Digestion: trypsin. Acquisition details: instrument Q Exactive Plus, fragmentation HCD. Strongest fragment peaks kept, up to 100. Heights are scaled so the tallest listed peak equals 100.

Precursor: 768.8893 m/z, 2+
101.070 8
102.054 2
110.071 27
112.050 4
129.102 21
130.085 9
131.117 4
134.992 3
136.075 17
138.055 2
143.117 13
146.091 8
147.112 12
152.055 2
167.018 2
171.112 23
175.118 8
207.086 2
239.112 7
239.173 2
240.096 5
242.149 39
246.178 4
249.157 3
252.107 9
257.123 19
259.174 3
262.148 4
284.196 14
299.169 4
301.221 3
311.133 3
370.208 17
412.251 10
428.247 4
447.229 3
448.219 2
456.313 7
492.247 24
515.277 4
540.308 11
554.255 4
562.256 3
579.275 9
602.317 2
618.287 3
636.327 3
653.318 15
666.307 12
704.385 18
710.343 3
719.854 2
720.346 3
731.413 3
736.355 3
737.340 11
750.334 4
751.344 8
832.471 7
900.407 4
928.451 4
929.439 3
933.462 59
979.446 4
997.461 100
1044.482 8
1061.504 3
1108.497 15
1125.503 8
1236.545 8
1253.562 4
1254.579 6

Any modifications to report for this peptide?
Yes, it is modified: oxidation on M12.

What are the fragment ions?
101.07 = Imm-Q | 129.10 = y1-H2O | 130.09 = y1-NH3 | 136.08 = Imm-Y | 143.12 = a2 | 147.11 = y1 | 171.11 = b2 | 242.15 = int. IQ | 257.12 = int. QQ | 284.20 = b3 | 370.21 = int. IQQ | 412.25 = b4 | 428.25 = y4-CH4SO | 492.25 = y4 | 515.28 = y5-CH4SO | 540.31 = b5 | 554.26 = y10-H2O 2+ | 562.26 = y5-NH3 | 579.28 = y5 | 618.29 = y11-H2O 2+ | 666.31 = y6 | 737.34 = y7 | 900.41 = y8 | 933.46 = y9-CH4SO | 979.45 = y9-H2O | 997.46 = y9 | 1108.50 = y10-NH3 | 1125.50 = y10 | 1236.55 = y11-NH3 | 1253.56 = y11

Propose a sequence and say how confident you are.
AVIQQPYASSPM(ox)TK
Chance of being right: 99%

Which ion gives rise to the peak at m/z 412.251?
Peak at m/z 412.251, assigned b4: the first 4 residues (AVIQ), charge 1+.

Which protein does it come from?
Ribonuclease E (rne, Q9KQG8), residues 993 to 1006.